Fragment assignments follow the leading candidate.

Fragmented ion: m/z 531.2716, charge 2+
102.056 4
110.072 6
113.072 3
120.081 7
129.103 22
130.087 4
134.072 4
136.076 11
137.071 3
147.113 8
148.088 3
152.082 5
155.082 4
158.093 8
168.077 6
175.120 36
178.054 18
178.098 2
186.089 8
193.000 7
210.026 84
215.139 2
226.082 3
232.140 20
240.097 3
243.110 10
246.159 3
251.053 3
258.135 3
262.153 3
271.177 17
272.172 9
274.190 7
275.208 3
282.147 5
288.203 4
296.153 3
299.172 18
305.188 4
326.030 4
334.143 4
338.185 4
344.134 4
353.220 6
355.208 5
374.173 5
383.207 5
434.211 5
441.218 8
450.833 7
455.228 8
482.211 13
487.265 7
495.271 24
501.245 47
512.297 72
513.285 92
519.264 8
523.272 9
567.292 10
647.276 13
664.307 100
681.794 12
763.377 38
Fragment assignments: {"175.120": "y1+ +R", "232.140": "y2+ +G", "501.245": "y5+ +GPD", "664.307": "y6+ +Y", "763.377": "y7+ +V", "186.089": "b2+ +QG", "299.172": "b3+ +L", "647.276": "y6-NH3+", "168.077": "b2-H2O+", "282.147": "b3-NH3+", "158.093": "a2+", "271.177": "a3+", "136.076": "Y immonium"}
Sequences that fit: {"QGLVYGPDGR": "high"}
Modified residues: none
Formula: C46H72N14O15
Mass error: -1.4 ppm
Bond coverage: 6 of 9
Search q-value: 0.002
Source protein: Aldehyde dehydrogenase domain-containing protein (CHLRE_12g501050v5, A0A2K3D385)
Taxon: Chlamydomonas reinhardtii
Neutral mass: 1060.529 Da

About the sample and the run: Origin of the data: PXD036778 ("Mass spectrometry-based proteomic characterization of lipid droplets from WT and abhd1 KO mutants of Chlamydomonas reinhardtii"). The sample is from Chlamydomonas reinhardtii. Digest: trypsin. Source instrument: Q Exactive HF.